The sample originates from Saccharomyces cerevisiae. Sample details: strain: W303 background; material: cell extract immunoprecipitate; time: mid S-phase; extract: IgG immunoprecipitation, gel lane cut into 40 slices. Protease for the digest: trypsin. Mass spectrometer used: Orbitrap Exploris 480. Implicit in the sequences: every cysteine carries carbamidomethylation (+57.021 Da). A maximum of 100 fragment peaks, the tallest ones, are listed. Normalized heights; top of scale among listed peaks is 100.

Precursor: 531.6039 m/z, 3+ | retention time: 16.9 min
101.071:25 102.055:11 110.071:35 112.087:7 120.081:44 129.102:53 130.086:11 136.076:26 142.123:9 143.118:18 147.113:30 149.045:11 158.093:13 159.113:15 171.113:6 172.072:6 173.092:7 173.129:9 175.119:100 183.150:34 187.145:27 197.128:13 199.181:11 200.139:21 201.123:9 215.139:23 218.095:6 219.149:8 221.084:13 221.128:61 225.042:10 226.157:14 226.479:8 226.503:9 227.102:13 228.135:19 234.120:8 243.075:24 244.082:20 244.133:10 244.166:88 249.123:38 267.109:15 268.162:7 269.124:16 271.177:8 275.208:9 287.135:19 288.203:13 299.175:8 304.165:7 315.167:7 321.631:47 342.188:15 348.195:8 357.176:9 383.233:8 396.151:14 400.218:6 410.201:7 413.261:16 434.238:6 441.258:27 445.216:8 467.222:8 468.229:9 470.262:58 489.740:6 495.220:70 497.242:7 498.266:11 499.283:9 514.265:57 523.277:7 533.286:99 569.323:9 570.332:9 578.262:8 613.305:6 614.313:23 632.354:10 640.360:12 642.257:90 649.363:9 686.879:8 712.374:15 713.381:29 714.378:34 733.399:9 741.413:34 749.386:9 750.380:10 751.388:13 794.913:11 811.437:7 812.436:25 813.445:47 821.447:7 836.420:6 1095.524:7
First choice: HEEVM(ox)PLTAVPEPK - 99%
Modifications: oxidation on M5
Molecular formula: C70H113N17O23S
Theoretical neutral mass: 1591.7916 Da
Precursor error: -1.1 ppm
Cleavages seen: 10 of 13
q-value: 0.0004
Organism: Saccharomyces cerevisiae
Neutral mass: 1591.790 Da
Order taken from the database: H1-E2, P6-L7, P11-E12
Fragment assignments: 102.055 -> E immonium; 110.071 -> H immonium; 129.102 -> y1-H2O+; 130.086 -> y1-NH3+; 147.113 -> y1+; 226.157 -> y2-H2O+; 244.166 -> y2+; 267.109 -> b2+; 321.631 -> b5++; 396.151 -> b3+; 467.222 -> a4+; 470.262 -> y4+; 495.220 -> b4+; 569.323 -> y5+; 640.360 -> y6+; 642.257 -> b5+; 741.413 -> y7+